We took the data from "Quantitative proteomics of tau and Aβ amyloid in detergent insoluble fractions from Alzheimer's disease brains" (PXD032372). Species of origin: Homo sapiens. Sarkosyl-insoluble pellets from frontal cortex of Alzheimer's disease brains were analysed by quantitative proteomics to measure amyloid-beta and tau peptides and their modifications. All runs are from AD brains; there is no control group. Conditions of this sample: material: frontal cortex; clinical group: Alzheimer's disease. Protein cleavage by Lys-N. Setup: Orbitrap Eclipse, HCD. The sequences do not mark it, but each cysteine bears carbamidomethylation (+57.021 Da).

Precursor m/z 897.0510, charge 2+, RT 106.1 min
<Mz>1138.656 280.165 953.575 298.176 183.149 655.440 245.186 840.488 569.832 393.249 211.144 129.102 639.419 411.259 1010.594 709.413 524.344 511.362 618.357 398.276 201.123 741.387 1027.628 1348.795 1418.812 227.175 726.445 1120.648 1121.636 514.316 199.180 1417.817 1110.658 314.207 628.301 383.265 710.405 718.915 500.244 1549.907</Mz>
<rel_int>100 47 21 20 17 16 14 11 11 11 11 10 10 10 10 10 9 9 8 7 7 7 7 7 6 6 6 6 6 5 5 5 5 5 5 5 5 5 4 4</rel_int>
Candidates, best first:
- KVAVLGASGGIGQPLSLLL, firm
Modifications: none; Chemical formula: C82H145N21O23; Monoisotopic mass: 1792.0822 Da; Backbone bonds with an ion: 11 of 18; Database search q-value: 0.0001; Protein's organism: Homo sapiens; Neutral mass: 1792.087 Da; Residues whose order the peaks leave open: K1-V4, G6-A7, S16-L17
Marked peaks: y2 245.186, y6 655.440, b4 398.276, b5 511.362, b7 639.419, b8 726.445, b10 840.488, b11 953.575, b12 1010.594, b13 1138.656, b13²⁺ 569.832, b14²⁺ 618.357, b15 1348.795, y2-H2O 227.175, b2-NH3 211.144, b8-NH3 709.413, b13-H2O 1120.648, b13-NH3 1121.636, b16-H2O 1417.817, b16-NH3 1418.812, a13 1110.658, LS internal 201.123, PLS-H2O internal 280.165, PLS internal 298.176, LSL internal 314.207, VAVL internal 383.265, PLSL internal 411.259, PLSLL internal 524.344